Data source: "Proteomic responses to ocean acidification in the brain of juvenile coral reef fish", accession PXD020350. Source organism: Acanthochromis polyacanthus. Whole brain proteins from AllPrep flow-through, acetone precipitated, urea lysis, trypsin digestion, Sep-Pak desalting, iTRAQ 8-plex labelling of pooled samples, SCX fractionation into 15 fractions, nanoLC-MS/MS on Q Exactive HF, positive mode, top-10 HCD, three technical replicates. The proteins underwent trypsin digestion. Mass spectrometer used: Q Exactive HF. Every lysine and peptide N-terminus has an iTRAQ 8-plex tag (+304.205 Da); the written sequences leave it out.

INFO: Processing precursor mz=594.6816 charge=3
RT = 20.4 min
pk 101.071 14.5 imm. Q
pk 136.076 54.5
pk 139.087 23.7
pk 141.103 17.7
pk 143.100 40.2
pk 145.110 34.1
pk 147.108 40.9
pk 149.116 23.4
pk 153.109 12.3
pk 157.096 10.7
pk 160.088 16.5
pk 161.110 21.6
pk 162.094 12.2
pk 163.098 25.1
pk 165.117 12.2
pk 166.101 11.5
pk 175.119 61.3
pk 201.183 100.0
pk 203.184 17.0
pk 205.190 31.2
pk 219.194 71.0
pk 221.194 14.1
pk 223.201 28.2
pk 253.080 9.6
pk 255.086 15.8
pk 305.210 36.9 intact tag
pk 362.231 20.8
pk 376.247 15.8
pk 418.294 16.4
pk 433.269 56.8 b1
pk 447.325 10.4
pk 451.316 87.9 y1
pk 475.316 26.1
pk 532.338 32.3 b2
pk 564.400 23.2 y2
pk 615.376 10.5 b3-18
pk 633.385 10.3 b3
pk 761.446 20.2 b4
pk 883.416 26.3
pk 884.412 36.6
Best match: QVTQIDNDLK
Conf.: good, 90%
Not ruled out: none in contention
Formula: C63[13C]14H132N20[15N]2O25
Calculated mass: 1781.0144 Da
Cleavages seen: 6 of 9
Measured neutral mass: 1781.023 Da
Order not shown by the fragments: I5-D8